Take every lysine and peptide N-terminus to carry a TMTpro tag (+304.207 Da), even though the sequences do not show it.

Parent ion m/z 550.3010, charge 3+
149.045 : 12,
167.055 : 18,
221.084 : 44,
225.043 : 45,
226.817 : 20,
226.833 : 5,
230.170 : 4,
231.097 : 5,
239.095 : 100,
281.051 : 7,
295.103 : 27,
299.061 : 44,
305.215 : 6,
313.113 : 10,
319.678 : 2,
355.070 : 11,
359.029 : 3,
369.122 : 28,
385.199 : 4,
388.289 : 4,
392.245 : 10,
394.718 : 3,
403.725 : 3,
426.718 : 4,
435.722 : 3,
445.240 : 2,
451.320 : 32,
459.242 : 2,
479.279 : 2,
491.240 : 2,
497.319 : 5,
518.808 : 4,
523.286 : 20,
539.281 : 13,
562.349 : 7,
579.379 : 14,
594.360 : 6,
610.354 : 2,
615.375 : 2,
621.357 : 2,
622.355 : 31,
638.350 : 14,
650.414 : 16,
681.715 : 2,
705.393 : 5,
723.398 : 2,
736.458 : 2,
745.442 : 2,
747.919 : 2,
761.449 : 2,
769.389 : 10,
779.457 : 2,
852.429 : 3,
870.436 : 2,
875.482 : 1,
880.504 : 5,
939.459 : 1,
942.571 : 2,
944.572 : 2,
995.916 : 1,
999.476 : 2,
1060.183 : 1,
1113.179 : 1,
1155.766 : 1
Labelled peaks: 305.215 [cleaved tag]; 392.245 [b1]; 451.320 [y1]; 539.281 [b2]; 562.349 [y2-NH3]; 579.379 [y2]; 610.354 [a3]; 638.350 [b3]; 650.414 [y3]; 705.393 [b4-CH4SO]; 761.449 [y4-H2O]; 769.389 [b4]; 779.457 [y4]; 852.429 [b5-H2O]; 870.436 [b5]; 880.504 [y5]; 999.476 [b6]
Top candidate: SM[Oxidation]VMTEAQK
Confidence in the match: fairly confident, 85%
Other possibilities: SMVM[Oxidation]TEAQK [doubtful, 15%]
The fragments leave the site open.
Elemental formula: C57[13C]14H123N13[15N]4O22S2; Mass error: -0.6 ppm; Cleavages seen: 8 of 8; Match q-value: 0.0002; Measured neutral mass: 1647.881 Da; Order not fixed by the main ion series: none

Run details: The peptides result from digestion with trypsin. Data acquired on Orbitrap Fusion Lumos.